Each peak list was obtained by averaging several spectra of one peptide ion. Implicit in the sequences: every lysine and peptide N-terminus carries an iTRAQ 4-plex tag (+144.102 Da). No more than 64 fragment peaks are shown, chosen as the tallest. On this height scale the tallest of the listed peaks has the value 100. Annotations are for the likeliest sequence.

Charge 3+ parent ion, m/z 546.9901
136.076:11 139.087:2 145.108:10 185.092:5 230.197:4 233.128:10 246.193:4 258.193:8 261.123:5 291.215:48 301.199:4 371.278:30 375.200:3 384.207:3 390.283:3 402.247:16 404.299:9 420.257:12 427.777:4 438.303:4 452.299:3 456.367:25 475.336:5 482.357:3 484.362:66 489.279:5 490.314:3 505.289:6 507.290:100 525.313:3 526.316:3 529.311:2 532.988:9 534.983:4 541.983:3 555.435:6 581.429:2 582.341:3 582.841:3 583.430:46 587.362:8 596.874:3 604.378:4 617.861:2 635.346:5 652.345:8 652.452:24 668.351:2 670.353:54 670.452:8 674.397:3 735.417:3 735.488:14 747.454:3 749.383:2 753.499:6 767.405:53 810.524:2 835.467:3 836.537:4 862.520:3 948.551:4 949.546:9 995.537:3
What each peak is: [(136.08, "imm Y"), (145.11, "whole tag"), (230.20, "a1+"), (233.13, "internal PY-CO"), (258.19, "b1+"), (261.12, "internal PY"), (291.22, "y1+"), (371.28, "b2+"), (375.20, "y5-H2O++"), (384.21, "y5++"), (402.25, "y2-H2O+"), (420.26, "y2+"), (456.37, "a3+"), (484.36, "b3+"), (489.28, "y3-H2O+"), (507.29, "y3+"), (555.44, "a4+"), (583.43, "b4+"), (652.35, "y4-H2O+"), (652.45, "b5-H2O+"), (670.35, "y4+"), (753.50, "b6-H2O+"), (767.41, "y5+")]
Suggested sequence: LLIVSTTPYSEK
Chance of being right: 0.99
Chemical formula: C70[13C]6H127N15[15N]2O22
Bonds covered: 9 of 11

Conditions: Biological source: Plasmodium falciparum. Fragmentation = HCD.